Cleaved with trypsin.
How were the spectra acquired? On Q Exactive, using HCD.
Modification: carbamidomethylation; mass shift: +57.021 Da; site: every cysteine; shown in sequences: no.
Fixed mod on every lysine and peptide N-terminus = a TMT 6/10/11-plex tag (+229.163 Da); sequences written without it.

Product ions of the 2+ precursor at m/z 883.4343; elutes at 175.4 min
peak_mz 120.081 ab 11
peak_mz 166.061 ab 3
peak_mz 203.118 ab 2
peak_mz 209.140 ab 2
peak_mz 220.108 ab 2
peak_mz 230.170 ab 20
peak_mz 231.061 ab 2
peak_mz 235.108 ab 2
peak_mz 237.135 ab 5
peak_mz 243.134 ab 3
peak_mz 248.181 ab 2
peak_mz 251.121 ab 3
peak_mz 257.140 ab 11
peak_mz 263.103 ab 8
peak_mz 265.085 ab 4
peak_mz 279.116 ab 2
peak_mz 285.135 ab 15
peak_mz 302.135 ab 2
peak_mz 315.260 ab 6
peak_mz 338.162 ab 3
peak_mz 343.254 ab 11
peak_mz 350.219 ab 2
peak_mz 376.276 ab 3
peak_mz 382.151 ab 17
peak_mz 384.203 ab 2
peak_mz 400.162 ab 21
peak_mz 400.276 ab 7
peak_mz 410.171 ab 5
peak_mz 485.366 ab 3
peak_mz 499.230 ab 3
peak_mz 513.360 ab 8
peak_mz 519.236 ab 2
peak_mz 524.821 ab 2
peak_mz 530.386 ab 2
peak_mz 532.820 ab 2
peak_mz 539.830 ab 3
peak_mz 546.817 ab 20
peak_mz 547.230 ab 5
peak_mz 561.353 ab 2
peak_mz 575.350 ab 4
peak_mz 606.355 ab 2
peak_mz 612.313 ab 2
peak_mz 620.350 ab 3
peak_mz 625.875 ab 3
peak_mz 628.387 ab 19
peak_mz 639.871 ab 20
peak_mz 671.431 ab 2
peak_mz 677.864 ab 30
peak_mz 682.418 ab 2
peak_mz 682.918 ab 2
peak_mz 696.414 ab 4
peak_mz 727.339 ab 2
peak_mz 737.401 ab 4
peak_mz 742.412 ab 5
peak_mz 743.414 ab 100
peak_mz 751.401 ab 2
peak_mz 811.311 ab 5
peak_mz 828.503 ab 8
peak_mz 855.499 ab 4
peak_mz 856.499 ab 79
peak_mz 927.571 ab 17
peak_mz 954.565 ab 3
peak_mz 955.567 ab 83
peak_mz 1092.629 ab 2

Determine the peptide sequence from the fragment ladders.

Precursor neutral mass is 1764.854 Da (m/z 883.4343, charge state 2+).

We read the b series from the N-terminus, starting from a proton (1.007):
b1 343.254: +342.247 = L/I with the terminal +229.16
b2 400.276: +57.022 = G
b3 513.360: +113.084 = L/I
b4 628.387: +115.027 = D
b5 743.414: +115.027 = D
b6 856.499: +113.085 = L/I
b7 955.567: +99.068 = V
b8 1092.629: +137.062 = H
How far from the last b ion to MH+ minus water? 655.22 = residues left unassigned

What the steps support is LGLDDLVH(655.22 Da); they leave the rest open. Read L as L or I.

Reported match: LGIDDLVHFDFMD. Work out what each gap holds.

FDFMD accounts for the 655.22 gap (calc. 655.231).
Whole peptide: calculated 1764.860 Da, measured 1764.854.

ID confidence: very strong
Interpreted peaks: 265.085 y(2) | 811.311 y(6) | 343.254 b(1) | 400.276 b(2) | 513.360 b(3) | 628.387 b(4) | 743.414 b(5) | 856.499 b(6) | 955.567 b(7) | 1092.629 b(8) | 546.817 b(8)^2 | 620.350 b(9)^2 | 677.864 b(10)^2 | 751.401 b(11)^2 | 315.260 a(1) | 485.366 a(3) | 828.503 a(6) | 927.571 a(7) | 209.140 int(VH-CO) | 231.061 int(DD) | 235.108 int(FD-CO) | 237.135 int(VH) | 251.121 int(FM-CO) | 257.140 int(HF-CO) | 263.103 int(FD) | 279.116 int(FM) | 285.135 int(HF) | 350.219 int(LVH) | 384.203 int(VHF) | 400.162 int(HFD) | 410.171 int(FDF) | 499.230 int(VHFD) | 547.230 int(HFDF) | 120.081 imm(F) | 230.170 cleaved tag